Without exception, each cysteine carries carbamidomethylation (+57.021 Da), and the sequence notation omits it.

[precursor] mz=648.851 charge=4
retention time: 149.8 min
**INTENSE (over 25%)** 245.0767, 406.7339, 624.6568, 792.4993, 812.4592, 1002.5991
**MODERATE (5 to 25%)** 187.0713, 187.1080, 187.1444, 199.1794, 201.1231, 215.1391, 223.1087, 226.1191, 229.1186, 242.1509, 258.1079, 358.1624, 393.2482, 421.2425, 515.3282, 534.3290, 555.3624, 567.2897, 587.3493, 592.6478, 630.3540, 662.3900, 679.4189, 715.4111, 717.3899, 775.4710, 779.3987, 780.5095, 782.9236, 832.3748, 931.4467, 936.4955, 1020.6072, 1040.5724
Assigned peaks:
555.3624	y_5
780.5095	y_7
782.9236	y_13++
187.0713	b_2
258.1079	b_3
Call: ADALTLAQMLHTIWSCPKPVIAR
Confidence: 60%
Lower-ranked matches: none of these (prob. 40%)

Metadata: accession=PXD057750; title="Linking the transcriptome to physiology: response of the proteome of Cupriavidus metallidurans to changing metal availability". Sample source (organism): Cupriavidus metallidurans CH34. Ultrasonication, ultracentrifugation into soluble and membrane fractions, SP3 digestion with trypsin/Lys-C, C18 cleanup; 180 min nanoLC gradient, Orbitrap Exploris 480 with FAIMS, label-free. Sample conditions: medium: Tris-buffered mineral salt medium with sodium gluconate. Protease: trypsin. Spectra were acquired by HCD fragmentation; the instrument was Orbitrap Exploris 480.